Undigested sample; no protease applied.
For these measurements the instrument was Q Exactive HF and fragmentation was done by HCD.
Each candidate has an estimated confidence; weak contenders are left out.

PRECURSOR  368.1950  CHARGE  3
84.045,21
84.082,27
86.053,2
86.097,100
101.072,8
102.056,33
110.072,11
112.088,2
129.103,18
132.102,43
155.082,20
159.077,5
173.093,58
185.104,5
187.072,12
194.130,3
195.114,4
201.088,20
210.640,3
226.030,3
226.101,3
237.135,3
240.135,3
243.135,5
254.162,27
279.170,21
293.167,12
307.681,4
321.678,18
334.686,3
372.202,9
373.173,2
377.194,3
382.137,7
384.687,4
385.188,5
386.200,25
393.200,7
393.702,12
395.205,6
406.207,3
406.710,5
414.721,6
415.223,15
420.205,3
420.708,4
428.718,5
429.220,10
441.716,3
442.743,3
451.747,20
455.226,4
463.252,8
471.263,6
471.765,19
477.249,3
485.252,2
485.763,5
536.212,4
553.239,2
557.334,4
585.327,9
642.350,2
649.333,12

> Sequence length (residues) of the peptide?
10 residues in total.

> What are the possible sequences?
AEPRPPHGEL [firm, 99%]

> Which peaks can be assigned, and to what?
84.045: immonium E-H2O, 86.097: immonium L/I, 102.056: immonium E, 110.072: immonium H, 112.088: immonium R-NH3, 132.102: y1, 173.093: a2, 201.088: b2, 243.135: y2-H2O, 442.743: y8-H2O²⁺, 451.747: y8²⁺, 455.226: y4, 585.327: internal-PRPPH, 642.350: internal-PRPPHG, 649.333: y6

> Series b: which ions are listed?
b2.